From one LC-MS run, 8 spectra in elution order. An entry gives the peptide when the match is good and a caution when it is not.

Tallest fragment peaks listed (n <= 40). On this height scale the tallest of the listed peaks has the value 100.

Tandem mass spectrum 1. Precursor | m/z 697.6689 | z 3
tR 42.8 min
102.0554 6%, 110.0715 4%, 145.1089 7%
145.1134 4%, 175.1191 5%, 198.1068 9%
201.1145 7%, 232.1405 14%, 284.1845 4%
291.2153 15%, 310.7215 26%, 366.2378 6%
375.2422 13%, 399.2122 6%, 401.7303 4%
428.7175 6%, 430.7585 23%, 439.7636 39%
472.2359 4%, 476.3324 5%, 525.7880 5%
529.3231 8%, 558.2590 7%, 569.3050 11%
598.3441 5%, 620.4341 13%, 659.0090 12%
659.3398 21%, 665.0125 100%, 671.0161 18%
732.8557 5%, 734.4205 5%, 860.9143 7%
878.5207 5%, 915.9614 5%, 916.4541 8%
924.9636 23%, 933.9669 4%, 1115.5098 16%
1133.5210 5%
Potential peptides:
#1 (+144.10)-RVES(+79.97)EESGDEEGK(+144.10)K(+144.10), probability 98%
Peaks accounted for:
102.0554 6% (immonium E), 110.0715 4% (n/a), 145.1089 7% (tag ion)
145.1134 4% (n/a), 175.1191 5% (n/a), 198.1068 9% (n/a)
201.1145 7% (n/a), 232.1405 14% (n/a), 284.1845 4% (n/a)
291.2153 15% (y1), 310.7215 26% (y3^2+), 366.2378 6% (y4-H2O^2+)
375.2422 13% (y4^2+), 399.2122 6% (n/a), 401.7303 4% (n/a)
428.7175 6% (b6-H3PO4^2+), 430.7585 23% (y5-H2O^2+), 439.7636 39% (y5^2+)
472.2359 4% (b7-H3PO4^2+), 476.3324 5% (n/a), 525.7880 5% (y7^2+)
529.3231 8% (b3), 558.2590 7% (b9-H3PO4^2+), 569.3050 11% (y8^2+)
598.3441 5% (b4-H3PO4), 620.4341 13% (y3), 659.0090 12% (n/a)
659.3398 21% (n/a), 665.0125 100% (prec-H3PO4^3+), 671.0161 18% (n/a)
732.8557 5% (y11-H3PO4^2+), 734.4205 5% (n/a), 860.9143 7% (n/a)
878.5207 5% (y5), 915.9614 5% (n/a), 916.4541 8% (n/a)
924.9636 23% (n/a), 933.9669 4% (n/a), 1115.5098 16% (b9-H3PO4)
1133.5210 5% (n/a)

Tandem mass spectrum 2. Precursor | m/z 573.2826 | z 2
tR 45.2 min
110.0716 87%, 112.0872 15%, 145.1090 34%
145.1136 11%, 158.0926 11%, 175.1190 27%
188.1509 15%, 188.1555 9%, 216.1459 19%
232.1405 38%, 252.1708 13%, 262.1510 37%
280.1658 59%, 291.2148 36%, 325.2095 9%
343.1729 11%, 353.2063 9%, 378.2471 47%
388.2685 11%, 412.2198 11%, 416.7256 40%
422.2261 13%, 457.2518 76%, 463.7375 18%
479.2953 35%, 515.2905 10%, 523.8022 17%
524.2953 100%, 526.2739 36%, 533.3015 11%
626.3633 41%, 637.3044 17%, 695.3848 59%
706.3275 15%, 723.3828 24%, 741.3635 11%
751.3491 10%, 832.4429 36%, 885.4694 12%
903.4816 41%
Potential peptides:
#1 (+144.10)-AHS(+79.97)FTSK(+144.10), probability 99%
Peaks accounted for:
110.0716 87% (immonium H), 112.0872 15% (n/a), 145.1090 34% (tag ion)
145.1136 11% (n/a), 158.0926 11% (n/a), 175.1190 27% (n/a)
188.1509 15% (a1), 188.1555 9% (n/a), 216.1459 19% (b1)
232.1405 38% (n/a), 252.1708 13% (n/a), 262.1510 37% (n/a)
280.1658 59% (n/a), 291.2148 36% (y1), 325.2095 9% (a2)
343.1729 11% (n/a), 353.2063 9% (b2), 378.2471 47% (y2)
388.2685 11% (n/a), 412.2198 11% (n/a), 416.7256 40% (y6-H3PO4^2+)
422.2261 13% (b3-H3PO4), 457.2518 76% (n/a), 463.7375 18% (n/a)
479.2953 35% (y3), 515.2905 10% (n/a), 523.8022 17% (n/a)
524.2953 100% (prec-H3PO4^2+), 526.2739 36% (n/a), 533.3015 11% (n/a)
626.3633 41% (y4), 637.3044 17% (n/a), 695.3848 59% (y5-H3PO4)
706.3275 15% (n/a), 723.3828 24% (n/a), 741.3635 11% (n/a)
751.3491 10% (n/a), 832.4429 36% (y6-H3PO4), 885.4694 12% (n/a)
903.4816 41% (n/a)

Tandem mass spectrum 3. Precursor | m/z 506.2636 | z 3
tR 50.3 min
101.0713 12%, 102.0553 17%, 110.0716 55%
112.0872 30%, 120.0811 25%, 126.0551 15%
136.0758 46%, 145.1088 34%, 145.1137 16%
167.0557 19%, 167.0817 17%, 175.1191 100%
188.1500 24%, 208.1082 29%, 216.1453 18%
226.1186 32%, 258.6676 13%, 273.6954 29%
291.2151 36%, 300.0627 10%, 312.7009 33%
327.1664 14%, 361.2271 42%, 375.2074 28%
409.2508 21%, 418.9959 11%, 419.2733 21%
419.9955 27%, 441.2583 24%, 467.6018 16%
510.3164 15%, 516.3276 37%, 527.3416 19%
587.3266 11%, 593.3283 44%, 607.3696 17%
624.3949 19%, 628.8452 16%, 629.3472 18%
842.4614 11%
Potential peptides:
#1 (+144.10)-APQTSS(+79.97)PPPVRR, probability 80%
#2 (+144.10)-APQTS(+79.97)SPPPVRR, probability 10%
#3 (+144.10)-APQT(+79.97)SSPPPVRR, probability 5%
Peaks accounted for (best match):
101.0713 12% (immonium Q), 102.0553 17% (n/a), 110.0716 55% (n/a)
112.0872 30% (immonium R-NH3), 120.0811 25% (n/a), 126.0551 15% (n/a)
136.0758 46% (n/a), 145.1088 34% (tag ion), 145.1137 16% (n/a)
167.0557 19% (n/a), 167.0817 17% (n/a), 175.1191 100% (y1)
188.1500 24% (a1), 208.1082 29% (n/a), 216.1453 18% (b1)
226.1186 32% (n/a), 258.6676 13% (n/a), 273.6954 29% (n/a)
291.2151 36% (n/a), 300.0627 10% (n/a), 312.7009 33% (y5^2+)
327.1664 14% (int PQT), 361.2271 42% (y6^2+), 375.2074 28% (n/a)
409.2508 21% (n/a), 418.9959 11% (n/a), 419.2733 21% (n/a)
419.9955 27% (n/a), 441.2583 24% (b3), 467.6018 16% (n/a)
510.3164 15% (y4-NH3), 516.3276 37% (n/a), 527.3416 19% (y4)
587.3266 11% (n/a), 593.3283 44% (n/a), 607.3696 17% (y5-NH3)
624.3949 19% (y5), 628.8452 16% (n/a), 629.3472 18% (n/a)
842.4614 11% (n/a)

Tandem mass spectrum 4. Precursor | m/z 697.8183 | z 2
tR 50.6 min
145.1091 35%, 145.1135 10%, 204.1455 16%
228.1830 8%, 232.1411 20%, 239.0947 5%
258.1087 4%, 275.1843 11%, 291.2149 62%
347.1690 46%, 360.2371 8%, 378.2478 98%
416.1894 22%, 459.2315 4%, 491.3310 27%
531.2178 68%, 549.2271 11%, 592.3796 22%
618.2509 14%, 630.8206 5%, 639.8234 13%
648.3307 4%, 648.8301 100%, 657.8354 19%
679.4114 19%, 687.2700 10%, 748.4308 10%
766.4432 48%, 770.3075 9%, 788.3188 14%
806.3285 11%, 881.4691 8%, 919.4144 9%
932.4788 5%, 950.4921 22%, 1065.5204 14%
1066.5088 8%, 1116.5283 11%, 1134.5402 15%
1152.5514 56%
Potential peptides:
#1 (+144.10)-SDS(+79.97)DSSTLSK(+144.10), probability 98%
Peaks accounted for:
145.1091 35% (tag ion), 145.1135 10% (n/a), 204.1455 16% (a1)
228.1830 8% (n/a), 232.1411 20% (b1), 239.0947 5% (n/a)
258.1087 4% (n/a), 275.1843 11% (n/a), 291.2149 62% (y1)
347.1690 46% (b2), 360.2371 8% (y2-H2O), 378.2478 98% (y2)
416.1894 22% (b3-H3PO4), 459.2315 4% (n/a), 491.3310 27% (y3)
531.2178 68% (b4-H3PO4), 549.2271 11% (n/a), 592.3796 22% (y4)
618.2509 14% (b5-H3PO4), 630.8206 5% (n/a), 639.8234 13% (n/a)
648.3307 4% (n/a), 648.8301 100% (prec-H3PO4^2+), 657.8354 19% (n/a)
679.4114 19% (y5), 687.2700 10% (n/a), 748.4308 10% (y6-H2O)
766.4432 48% (y6), 770.3075 9% (n/a), 788.3188 14% (n/a)
806.3285 11% (b7-H3PO4), 881.4691 8% (y7), 919.4144 9% (b8-H3PO4)
932.4788 5% (n/a), 950.4921 22% (y8-H3PO4), 1065.5204 14% (y9-H3PO4)
1066.5088 8% (n/a), 1116.5283 11% (n/a), 1134.5402 15% (n/a)
1152.5514 56% (n/a)

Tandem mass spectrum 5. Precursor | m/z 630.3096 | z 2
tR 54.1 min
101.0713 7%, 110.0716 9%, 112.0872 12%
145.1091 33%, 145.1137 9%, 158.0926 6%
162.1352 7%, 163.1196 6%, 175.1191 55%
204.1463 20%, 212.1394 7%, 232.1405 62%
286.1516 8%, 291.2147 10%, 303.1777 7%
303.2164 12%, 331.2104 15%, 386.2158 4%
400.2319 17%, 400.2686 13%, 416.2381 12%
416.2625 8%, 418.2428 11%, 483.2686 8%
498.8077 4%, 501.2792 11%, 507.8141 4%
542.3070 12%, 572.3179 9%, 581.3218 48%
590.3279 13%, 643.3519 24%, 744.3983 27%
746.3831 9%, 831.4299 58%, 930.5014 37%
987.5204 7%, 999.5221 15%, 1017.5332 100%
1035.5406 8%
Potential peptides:
#1 (+144.10)-SVSTTGS(+79.97)LQR, probability 90%
#2 (+144.10)-SVSTT(+79.97)GSLQR, probability 5%
Peaks accounted for (best match):
101.0713 7% (immonium Q), 110.0716 9% (n/a), 112.0872 12% (immonium R-NH3)
145.1091 33% (tag ion), 145.1137 9% (n/a), 158.0926 6% (y1-NH3)
162.1352 7% (n/a), 163.1196 6% (n/a), 175.1191 55% (y1)
204.1463 20% (a1), 212.1394 7% (n/a), 232.1405 62% (b1)
286.1516 8% (y2-NH3), 291.2147 10% (n/a), 303.1777 7% (y2)
303.2164 12% (a2), 331.2104 15% (b2), 386.2158 4% (n/a)
400.2319 17% (b3-H2O), 400.2686 13% (n/a), 416.2381 12% (n/a)
416.2625 8% (y3), 418.2428 11% (b3), 483.2686 8% (n/a)
498.8077 4% (n/a), 501.2792 11% (b4-H2O), 507.8141 4% (n/a)
542.3070 12% (y5-H3PO4), 572.3179 9% (n/a), 581.3218 48% (prec-H3PO4^2+)
590.3279 13% (n/a), 643.3519 24% (y6-H3PO4), 744.3983 27% (y7-H3PO4)
746.3831 9% (b7-H3PO4), 831.4299 58% (y8-H3PO4), 930.5014 37% (y9-H3PO4)
987.5204 7% (b9-H3PO4), 999.5221 15% (n/a), 1017.5332 100% (n/a)
1035.5406 8% (n/a)

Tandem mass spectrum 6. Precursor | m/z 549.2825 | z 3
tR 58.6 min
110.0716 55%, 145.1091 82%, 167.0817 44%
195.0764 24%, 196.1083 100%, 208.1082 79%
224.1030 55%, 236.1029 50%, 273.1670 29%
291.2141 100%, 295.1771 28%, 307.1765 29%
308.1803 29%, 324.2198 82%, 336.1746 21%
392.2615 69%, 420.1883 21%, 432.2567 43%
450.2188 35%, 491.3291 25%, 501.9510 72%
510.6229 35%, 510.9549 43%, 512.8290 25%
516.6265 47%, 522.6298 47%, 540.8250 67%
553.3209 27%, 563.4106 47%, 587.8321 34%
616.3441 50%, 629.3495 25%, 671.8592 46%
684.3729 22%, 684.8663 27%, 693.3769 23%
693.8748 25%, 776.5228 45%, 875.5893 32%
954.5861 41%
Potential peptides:
#1 (+144.10)-QTS(+79.97)IETDRVTK(+144.10), probability 75%
#2 (+144.10)-QT(+79.97)SIETDRVTK(+144.10), probability 25%
Peaks accounted for (best match):
110.0716 55% (n/a), 145.1091 82% (tag ion), 167.0817 44% (n/a)
195.0764 24% (n/a), 196.1083 100% (n/a), 208.1082 79% (n/a)
224.1030 55% (n/a), 236.1029 50% (n/a), 273.1670 29% (b1)
291.2141 100% (y1), 295.1771 28% (n/a), 307.1765 29% (n/a)
308.1803 29% (n/a), 324.2198 82% (y4^2+), 336.1746 21% (n/a)
392.2615 69% (y2), 420.1883 21% (n/a), 432.2567 43% (y6^2+)
450.2188 35% (n/a), 491.3291 25% (y3), 501.9510 72% (n/a)
510.6229 35% (n/a), 510.9549 43% (n/a), 512.8290 25% (n/a)
516.6265 47% (prec-H3PO4^3+), 522.6298 47% (n/a), 540.8250 67% (n/a)
553.3209 27% (y8^2+), 563.4106 47% (n/a), 587.8321 34% (y9-H3PO4^2+)
616.3441 50% (n/a), 629.3495 25% (n/a), 671.8592 46% (n/a)
684.3729 22% (n/a), 684.8663 27% (n/a), 693.3769 23% (n/a)
693.8748 25% (n/a), 776.5228 45% (n/a), 875.5893 32% (n/a)
954.5861 41% (n/a)

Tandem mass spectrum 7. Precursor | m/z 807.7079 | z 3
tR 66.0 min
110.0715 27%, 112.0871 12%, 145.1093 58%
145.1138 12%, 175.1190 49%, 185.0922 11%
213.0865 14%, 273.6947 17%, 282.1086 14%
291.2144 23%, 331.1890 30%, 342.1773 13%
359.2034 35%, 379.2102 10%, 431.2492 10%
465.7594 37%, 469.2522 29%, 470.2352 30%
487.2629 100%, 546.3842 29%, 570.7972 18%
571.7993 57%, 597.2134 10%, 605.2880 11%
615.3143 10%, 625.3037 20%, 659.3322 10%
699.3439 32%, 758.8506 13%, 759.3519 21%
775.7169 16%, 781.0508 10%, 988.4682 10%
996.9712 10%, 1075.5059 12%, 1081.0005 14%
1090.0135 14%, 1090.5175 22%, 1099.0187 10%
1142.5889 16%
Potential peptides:
#1 (+144.10)-WLNS(+79.97)HSGRPSTTSSPDQPSR, probability 40%
#2 (+144.10)-WLNSHS(+79.97)GRPSTTSSPDQPSR, probability 20%
#3 (+144.10)-WLNSHSGRPS(+79.97)TTSSPDQPSR, probability 20%
#4 (+144.10)-WLNSHSGRPSTTSS(+79.97)PDQPSR, probability 5%
#5 something unlisted, probability 15%
Peaks accounted for (best match):
110.0715 27% (immonium H), 112.0871 12% (immonium R-NH3), 145.1093 58% (tag ion)
145.1138 12% (n/a), 175.1190 49% (y1), 185.0922 11% (int PS)
213.0865 14% (int PD), 273.6947 17% (n/a), 282.1086 14% (n/a)
291.2144 23% (n/a), 331.1890 30% (b1), 342.1773 13% (y3-NH3)
359.2034 35% (y3), 379.2102 10% (n/a), 431.2492 10% (n/a)
465.7594 37% (n/a), 469.2522 29% (y4-H2O), 470.2352 30% (y4-NH3)
487.2629 100% (y4), 546.3842 29% (n/a), 570.7972 18% (n/a)
571.7993 57% (n/a), 597.2134 10% (n/a), 605.2880 11% (n/a)
615.3143 10% (n/a), 625.3037 20% (n/a), 659.3322 10% (n/a)
699.3439 32% (y6), 758.8506 13% (n/a), 759.3519 21% (n/a)
775.7169 16% (n/a), 781.0508 10% (n/a), 988.4682 10% (n/a)
996.9712 10% (y19-H3PO4^2+), 1075.5059 12% (y10), 1081.0005 14% (n/a)
1090.0135 14% (n/a), 1090.5175 22% (n/a), 1099.0187 10% (n/a)
1142.5889 16% (n/a)

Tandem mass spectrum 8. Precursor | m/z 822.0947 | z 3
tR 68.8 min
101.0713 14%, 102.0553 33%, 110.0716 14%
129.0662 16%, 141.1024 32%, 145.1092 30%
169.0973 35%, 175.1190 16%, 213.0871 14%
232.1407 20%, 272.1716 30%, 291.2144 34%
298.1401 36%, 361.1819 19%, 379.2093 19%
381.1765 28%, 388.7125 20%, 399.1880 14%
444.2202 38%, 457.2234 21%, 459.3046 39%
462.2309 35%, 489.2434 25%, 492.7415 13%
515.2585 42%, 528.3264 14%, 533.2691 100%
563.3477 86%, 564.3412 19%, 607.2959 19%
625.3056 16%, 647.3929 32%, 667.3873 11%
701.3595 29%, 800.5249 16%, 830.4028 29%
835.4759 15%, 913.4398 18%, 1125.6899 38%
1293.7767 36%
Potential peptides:
#1 (+144.10)-SETAPAETAAPAPVEK(+144.10)S(+79.97)PAK(+144.10), probability 99%
Peaks accounted for:
101.0713 14% (n/a), 102.0553 33% (immonium E), 110.0716 14% (n/a)
129.0662 16% (n/a), 141.1024 32% (int AP-CO), 145.1092 30% (tag ion)
169.0973 35% (int AP), 175.1190 16% (n/a), 213.0871 14% (n/a)
232.1407 20% (b1), 272.1716 30% (n/a), 291.2144 34% (y1)
298.1401 36% (int PAE), 361.1819 19% (b2), 379.2093 19% (n/a)
381.1765 28% (n/a), 388.7125 20% (n/a), 399.1880 14% (int ETAP)
444.2202 38% (b3-H2O), 457.2234 21% (n/a), 459.3046 39% (y3)
462.2309 35% (b3), 489.2434 25% (n/a), 492.7415 13% (n/a)
515.2585 42% (b4-H2O), 528.3264 14% (y4-H3PO4), 533.2691 100% (b4)
563.3477 86% (y8-H3PO4^2+), 564.3412 19% (n/a), 607.2959 19% (n/a)
625.3056 16% (n/a), 647.3929 32% (y10-H3PO4^2+), 667.3873 11% (n/a)
701.3595 29% (b6), 800.5249 16% (y5-H3PO4), 830.4028 29% (b7)
835.4759 15% (n/a), 913.4398 18% (b8-H2O), 1125.6899 38% (y8-H3PO4)
1293.7767 36% (y10-H3PO4)

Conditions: Taxonomy: Mus musculus. Sample details: material: primary astrocytes; extract: singly phosphorylated peptides; fraction: 2. Cleaved with trypsin. The instrument used was Q Exactive.